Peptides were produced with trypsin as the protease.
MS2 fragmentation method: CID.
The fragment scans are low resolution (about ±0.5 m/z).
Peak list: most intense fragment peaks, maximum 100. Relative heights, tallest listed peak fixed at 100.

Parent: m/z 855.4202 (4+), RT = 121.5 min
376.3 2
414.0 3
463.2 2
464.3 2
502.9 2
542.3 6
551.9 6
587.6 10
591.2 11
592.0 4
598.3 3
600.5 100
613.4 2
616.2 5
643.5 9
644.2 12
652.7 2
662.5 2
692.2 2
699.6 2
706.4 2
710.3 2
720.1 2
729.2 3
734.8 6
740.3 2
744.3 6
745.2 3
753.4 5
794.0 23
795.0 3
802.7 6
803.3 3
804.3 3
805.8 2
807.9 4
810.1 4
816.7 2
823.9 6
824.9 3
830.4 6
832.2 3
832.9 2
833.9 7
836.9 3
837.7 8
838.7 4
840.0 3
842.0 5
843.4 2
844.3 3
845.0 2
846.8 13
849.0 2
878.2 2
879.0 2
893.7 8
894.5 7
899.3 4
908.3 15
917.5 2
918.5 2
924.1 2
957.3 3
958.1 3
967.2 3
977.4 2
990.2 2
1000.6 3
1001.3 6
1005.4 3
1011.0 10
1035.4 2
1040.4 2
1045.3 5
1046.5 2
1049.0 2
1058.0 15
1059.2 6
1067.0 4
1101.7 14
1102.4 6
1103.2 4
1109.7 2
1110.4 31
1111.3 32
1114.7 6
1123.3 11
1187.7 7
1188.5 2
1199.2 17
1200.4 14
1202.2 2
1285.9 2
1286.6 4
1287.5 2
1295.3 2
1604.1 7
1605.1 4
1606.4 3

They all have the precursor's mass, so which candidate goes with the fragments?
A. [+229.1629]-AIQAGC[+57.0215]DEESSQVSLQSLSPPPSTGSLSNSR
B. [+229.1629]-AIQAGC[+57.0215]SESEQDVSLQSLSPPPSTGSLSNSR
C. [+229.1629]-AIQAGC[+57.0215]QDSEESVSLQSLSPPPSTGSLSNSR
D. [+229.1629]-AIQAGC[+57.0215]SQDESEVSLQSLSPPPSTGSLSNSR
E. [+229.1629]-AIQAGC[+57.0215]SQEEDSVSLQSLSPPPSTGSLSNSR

(E)
b and y ion matches: 21 for A, 23 for B, 23 for C, 24 for D and 27 for E.

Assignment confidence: almost certain, 99%
Labelled peaks: 376.3 is y3, 463.2 is y4, 542.3 is b3, 600.5 is y12(2+), 613.4 is b4, 644.2 is y13(2+), 807.9 is y16(2+), 830.4 is b6, 908.3 is y9 or y18(2+), 917.5 is b7, 1005.4 is y10, 1011.0 is b17(2+), 1058.0 is b18-18(2+), 1101.7 is b19-18(2+), 1110.4 is b19(2+), 1123.3 is y22(2+), 1187.7 is y23(2+), 1295.3 is y25(2+)